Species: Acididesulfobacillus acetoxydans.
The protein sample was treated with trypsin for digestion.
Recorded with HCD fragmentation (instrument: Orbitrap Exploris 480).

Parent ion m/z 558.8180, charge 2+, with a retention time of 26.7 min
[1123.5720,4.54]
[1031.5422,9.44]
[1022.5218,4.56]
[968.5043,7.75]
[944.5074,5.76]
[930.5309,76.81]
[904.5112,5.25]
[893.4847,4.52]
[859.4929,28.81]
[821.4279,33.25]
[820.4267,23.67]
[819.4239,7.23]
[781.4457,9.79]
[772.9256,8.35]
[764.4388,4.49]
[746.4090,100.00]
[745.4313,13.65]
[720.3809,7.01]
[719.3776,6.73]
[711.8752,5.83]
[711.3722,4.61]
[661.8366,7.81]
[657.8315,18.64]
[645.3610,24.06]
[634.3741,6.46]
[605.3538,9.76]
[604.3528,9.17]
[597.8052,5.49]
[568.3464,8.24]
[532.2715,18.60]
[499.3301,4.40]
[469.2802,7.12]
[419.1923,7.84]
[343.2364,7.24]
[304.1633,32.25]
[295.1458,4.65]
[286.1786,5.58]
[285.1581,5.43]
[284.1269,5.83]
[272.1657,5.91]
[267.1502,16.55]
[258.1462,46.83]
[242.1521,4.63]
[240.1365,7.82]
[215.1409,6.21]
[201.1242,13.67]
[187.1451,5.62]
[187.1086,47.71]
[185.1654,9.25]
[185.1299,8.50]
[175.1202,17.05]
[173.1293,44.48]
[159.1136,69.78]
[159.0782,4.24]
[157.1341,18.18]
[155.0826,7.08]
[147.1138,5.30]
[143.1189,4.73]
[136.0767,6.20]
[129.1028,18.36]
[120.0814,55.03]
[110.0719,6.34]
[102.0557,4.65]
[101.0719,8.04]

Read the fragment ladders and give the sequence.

At charge 2+, a precursor m/z of 558.8180 gives a neutral mass of 1115.621 Da.

Starting from water plus a proton (19.018), the y series reads from the C-terminus:
y1 175.1202: +156.1024 = R
y2 304.1633: +129.0431 = E
y3 419.1923: +115.0290 = D
y4 532.2715: +113.0792 = L/I
y5 645.3610: +113.0895 = L/I
y6 746.4090: +101.0480 = T
y7 859.4929: +113.0839 = L/I
y8 930.5309: +71.0380 = A
Final y -> MH+: 186.10 = a gap consistent with W, or S + V

Start at 1.007 (a proton) and follow the b series from the N-terminus:
b2 187.1086: +186.1013 = a gap consistent with S + V
b3 258.1462: +71.0376 = A

Reading, N- to C-terminus: [186.1013 Da]ALTLLDER (unresolved stretches are given as masses). L is written for L/I.

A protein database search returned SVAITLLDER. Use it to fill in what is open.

186.1013 Da is SV, whose residues add up to 186.100.
Whole peptide: calculated 1115.619 Da, measured 1115.621.

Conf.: confident
Peak identities: 102.0557 immonium E, 159.1136 a2, 175.1202 y1, 187.1086 b2, 187.1451 int. IT-CO, 215.1409 int. IT, 240.1365 b3-H2O, 258.1462 b3, 286.1786 int. AIT, 304.1633 y2, 419.1923 y3, 532.2715 y4, 645.3610 y5, 746.4090 y6, 859.4929 y7, 930.5309 y8
Further peaks fit a co-eluting peptide: LAGGVAVIQVGAATETEMKEKK (4+), giving 147.1138 y1, 185.1299 b2, 242.1521 b3, 469.2802 b6, 568.3464 b7, 893.4847 y7, 1022.5218 y8, 1123.5720 y9